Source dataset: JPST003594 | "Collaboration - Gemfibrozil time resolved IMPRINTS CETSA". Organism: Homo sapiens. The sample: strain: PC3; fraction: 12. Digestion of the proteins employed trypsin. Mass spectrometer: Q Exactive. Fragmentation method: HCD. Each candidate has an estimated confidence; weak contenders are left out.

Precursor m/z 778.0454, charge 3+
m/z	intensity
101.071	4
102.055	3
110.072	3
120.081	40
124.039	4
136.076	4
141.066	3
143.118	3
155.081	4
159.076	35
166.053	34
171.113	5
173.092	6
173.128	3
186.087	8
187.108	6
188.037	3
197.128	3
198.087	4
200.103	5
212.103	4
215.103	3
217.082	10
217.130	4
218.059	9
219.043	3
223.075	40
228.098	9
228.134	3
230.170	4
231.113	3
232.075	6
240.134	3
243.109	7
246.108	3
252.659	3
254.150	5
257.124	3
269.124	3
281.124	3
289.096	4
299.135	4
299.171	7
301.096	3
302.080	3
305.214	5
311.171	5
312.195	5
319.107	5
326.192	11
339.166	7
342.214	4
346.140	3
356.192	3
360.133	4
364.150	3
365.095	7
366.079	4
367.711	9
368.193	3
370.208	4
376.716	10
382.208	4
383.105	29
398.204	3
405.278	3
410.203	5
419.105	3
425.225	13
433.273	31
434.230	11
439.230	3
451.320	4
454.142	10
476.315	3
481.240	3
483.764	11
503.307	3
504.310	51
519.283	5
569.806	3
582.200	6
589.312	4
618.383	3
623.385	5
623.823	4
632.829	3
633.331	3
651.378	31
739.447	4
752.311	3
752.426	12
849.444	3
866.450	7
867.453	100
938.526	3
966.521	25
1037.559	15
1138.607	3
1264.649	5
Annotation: y1 166.05 | y2 223.08 | y3 383.11 | y4 454.14 | y6 582.20 | y8 752.31 | b1 433.27 | b2 504.31 | b3 651.38 | b4 752.43 | b5 867.45 | b6 966.52 | b7 1037.56 | b8 1138.61 | y1-CH4SO 102.06 | y2-CH4SO 159.08 | y3-CH4SO 319.11 | y3-H2O 365.10 | b5-H2O 849.44 | b10-H2O 1264.65 | a1 405.28 | a2 476.32 | a3 623.39 | a6 938.53 | int. VA-CO 143.12 | int. AT-H2O 155.08 | int. VA 171.11 | int. AT 173.09 | int. GQ 186.09 | int. DV-CO 187.11 | int. GAA 200.10 | int. DV 215.10 | int. TD 217.08 | int. C(+57.02)G 218.06 | int. TGS-H2O 228.10 | int. GLG 228.13 | int. AC(+57.02) 232.08 | int. GQG 243.11 | int. TGS 246.11 | int. AC(+57.02)G 289.10 | int. LGQ 299.17 | int. FTD-H2O 346.14 | int. LGQG 356.19 | int. GAAC(+57.02) 360.13 | int. FTD 364.15 | Imm-Q 101.07 | Imm-F 120.08 | whole tag 305.21
Proposed peptide: (+304.21)-QAFTDVATGSLGQGLGAAC(+57.02)GM(+15.99) (0.99)
PTMs: a TMTpro tag on the N-terminus, carbamidomethylation on C19 and oxidation on M21
Calculated monoisotopic mass: 2331.1160 Da
Error: -0.7 ppm
Intensity explained: 73%
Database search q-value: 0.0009
Organism: Homo sapiens